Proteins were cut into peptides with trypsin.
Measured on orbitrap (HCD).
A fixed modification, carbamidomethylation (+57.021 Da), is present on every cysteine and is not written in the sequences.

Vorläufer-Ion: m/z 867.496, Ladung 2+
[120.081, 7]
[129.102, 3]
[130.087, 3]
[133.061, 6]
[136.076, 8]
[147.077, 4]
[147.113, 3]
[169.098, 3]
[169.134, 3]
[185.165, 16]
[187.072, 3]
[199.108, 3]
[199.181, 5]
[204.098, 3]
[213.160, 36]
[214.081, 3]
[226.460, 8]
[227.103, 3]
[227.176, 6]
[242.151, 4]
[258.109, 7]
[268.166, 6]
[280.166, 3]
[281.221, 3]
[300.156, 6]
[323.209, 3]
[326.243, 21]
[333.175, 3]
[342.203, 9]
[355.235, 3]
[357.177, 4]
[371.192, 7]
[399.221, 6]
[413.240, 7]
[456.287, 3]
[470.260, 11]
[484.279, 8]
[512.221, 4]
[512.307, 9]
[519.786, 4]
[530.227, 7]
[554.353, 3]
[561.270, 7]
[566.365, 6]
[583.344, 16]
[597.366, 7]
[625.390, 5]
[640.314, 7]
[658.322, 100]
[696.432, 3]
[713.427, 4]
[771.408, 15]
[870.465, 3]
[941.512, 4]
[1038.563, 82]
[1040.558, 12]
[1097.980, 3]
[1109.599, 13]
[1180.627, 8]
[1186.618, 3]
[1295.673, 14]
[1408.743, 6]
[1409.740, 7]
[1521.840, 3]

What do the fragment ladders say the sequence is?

Taking the precursor at m/z 867.496 with its charge of 2+, we get a neutral mass of 1732.977 Da.

y ladder (C-terminus first), start = water + proton (19.018):
y1 147.113: +128.095 = K
y ion 333.175: +186.062 = a gap, perhaps W, or A + D, or E + G
y ion 561.270: +228.095 = a gap, perhaps D + L/I, or E + V, or M + P, or N + N
y ion 658.322: +97.052 = P
y ion 771.408: +113.086 = L/I
y ion 870.465: +99.057 = V
y ion 941.512: +71.047 = A
y ion 1038.563: +97.051 = P
y ion 1109.599: +71.036 = A
y ion 1180.627: +71.028 = A
y ion 1295.673: +115.046 = D
y ion 1408.743: +113.070 = L/I
y ion 1521.840: +113.097 = L/I
Difference between MH+ and the last y ion: 212.14 = a gap, perhaps L/I + V

In the b series, reading runs from the N-terminus and begins at a proton (1.007):
b2 213.160: +212.153 = a gap, perhaps L/I + V
b3 326.243: +113.083 = L/I
b5 554.353: +228.110 = a gap, perhaps D + L/I, or E + V, or M + P
b6 625.390: +71.037 = A
b7 696.432: +71.042 = A

That gives [gap 212.153]LLDAAPAVLP[gap 228.095][gap 186.062]K; these steps do not settle the rest. L stands for leucine or isoleucine, which have the same mass.

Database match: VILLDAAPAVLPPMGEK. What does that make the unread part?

212.153 Da is VI, whose residues add up to 212.152.
228.095 Da is PM, whose residues add up to 228.093.
186.062 Da is GE, whose residues add up to 186.064.
Its calculated mass is 1732.980 Da, and the precursor gives 1732.977.

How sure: 99%
What each peak is:
mz,ion
129.102,y1-H2O
130.087,y1-NH3
147.113,y1
169.098,AP internal
185.165,a2
187.072,DA internal
199.181,IL-CO internal
213.160,b2
227.176,IL internal
258.109,DAA internal
268.166,PAV internal
300.156,LDA internal
326.243,b3
333.175,y3
342.203,LLD internal
371.192,LDAA internal
413.240,LLDA internal
519.786,y10^2
554.353,b5
561.270,y5
625.390,b6
640.314,y6-H2O
658.322,y6
696.432,b7
771.408,y7
870.465,y8
941.512,y9
1038.563,y10
1109.599,y11
1180.627,y12
1295.673,y13
1408.743,y14
1409.740,y14+i
1521.840,y15